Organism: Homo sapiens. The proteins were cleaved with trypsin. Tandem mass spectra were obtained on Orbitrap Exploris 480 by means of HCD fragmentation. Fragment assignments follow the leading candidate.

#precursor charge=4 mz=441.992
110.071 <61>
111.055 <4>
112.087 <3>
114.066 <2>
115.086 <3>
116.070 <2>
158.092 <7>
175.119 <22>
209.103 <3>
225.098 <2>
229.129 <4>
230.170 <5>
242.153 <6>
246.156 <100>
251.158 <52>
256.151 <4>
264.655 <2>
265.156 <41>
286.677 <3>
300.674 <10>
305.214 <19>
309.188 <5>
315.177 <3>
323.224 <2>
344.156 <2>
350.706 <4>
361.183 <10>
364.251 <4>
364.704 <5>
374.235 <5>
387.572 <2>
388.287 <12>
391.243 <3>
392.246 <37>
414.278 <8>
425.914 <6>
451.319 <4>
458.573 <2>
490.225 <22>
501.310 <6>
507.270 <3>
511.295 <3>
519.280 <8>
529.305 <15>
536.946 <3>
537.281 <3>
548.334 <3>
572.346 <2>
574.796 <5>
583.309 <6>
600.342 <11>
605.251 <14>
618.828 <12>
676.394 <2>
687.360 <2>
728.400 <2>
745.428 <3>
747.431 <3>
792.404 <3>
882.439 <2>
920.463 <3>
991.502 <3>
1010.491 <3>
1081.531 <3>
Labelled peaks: y2 = 246.156; imm H = 110.071; b2++ = 265.156; b1 = 392.246; y1 = 175.119; y4 = 490.225; tag ion = 305.214; b2 = 529.305; y5 = 605.251; y8++ = 618.828; b3 = 600.342; y3 = 361.183; b3++ = 300.674; y6++ = 519.280; y1-NH3 = 158.092; a2 = 501.310; y7++ = 583.309; b6+++ = 425.914; b4++ = 364.704; y7-NH3++ = 574.796; y2-NH3 = 229.129; b2-H2O++ = 256.151; a1 = 364.251; int(K[TMTpro]N[Deamidated]EN[Deamidated]) = 792.404; b8+++ = 507.270; b2-H2O = 511.295; int(K[TMTpro]N[Deamidated]) = 548.334; int(AQK[TMTpro]N[Deamidated]) = 747.431; imm R-NH3 = 112.087; int(HA) = 209.103; y3-NH3 = 344.156; b4 = 728.400; y9+++ = 458.573; a3 = 572.346; b5+++ = 387.572; y9++ = 687.360; int(QK[TMTpro]N[Deamidated]) = 676.394
ID: [TMTpro]-SHAQK[TMTpro]N[Deamidated]EN[Deamidated]AR
Confidence: 99%
Alternative assignments: none
Modified residues: a TMTpro tag on the N-terminus, a TMTpro tag on K5, deamidation on N6 and deamidation on N8 | Chemical formula: C61[13C]14H123N19[15N]4O25 | Calculated mass: 1763.9412 Da | Explained intensity: 76% | Backbone bonds with an ion: 9 of 9 | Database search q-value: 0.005 | Precursor neutral mass: 1763.939 Da